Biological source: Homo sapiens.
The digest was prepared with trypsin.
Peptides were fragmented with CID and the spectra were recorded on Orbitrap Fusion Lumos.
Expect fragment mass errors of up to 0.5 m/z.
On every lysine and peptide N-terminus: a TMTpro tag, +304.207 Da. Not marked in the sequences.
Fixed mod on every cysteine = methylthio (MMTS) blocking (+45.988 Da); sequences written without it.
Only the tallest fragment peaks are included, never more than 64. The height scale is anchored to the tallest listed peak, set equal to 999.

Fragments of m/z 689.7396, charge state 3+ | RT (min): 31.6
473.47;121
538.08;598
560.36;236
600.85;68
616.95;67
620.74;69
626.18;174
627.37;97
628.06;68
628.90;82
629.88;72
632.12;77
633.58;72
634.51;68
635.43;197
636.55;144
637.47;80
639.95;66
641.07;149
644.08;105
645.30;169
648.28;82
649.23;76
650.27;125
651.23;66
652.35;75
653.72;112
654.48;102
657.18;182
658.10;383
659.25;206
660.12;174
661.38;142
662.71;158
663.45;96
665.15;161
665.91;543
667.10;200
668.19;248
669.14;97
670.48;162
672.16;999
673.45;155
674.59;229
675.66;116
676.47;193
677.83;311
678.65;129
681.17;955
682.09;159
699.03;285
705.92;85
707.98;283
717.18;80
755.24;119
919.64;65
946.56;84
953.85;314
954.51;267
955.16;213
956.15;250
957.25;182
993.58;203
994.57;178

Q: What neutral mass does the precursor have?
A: 2066.197 Da [(m/z − 1.00728) × 3].

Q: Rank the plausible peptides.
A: {"KHAEPSSSPSK": "near certain, 98%"}

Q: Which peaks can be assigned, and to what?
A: {"635.43": "y3 +PSK", "993.58": "y7", "665.91": "y10^2+ +HAE", "473.47": "b3^2+ +KHA", "673.45": "b7^2+", "717.18": "b8^2+ +S", "538.08": "b4^2+ or y2"}

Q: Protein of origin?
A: USP6 N-terminal-like protein (USP6NL, Q92738), residues 588 to 598.

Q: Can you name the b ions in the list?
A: b3, b7 and b8.

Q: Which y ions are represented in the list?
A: y3, y7 and y10.

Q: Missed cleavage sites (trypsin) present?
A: Cleavage was missed after K1, for a total of 1.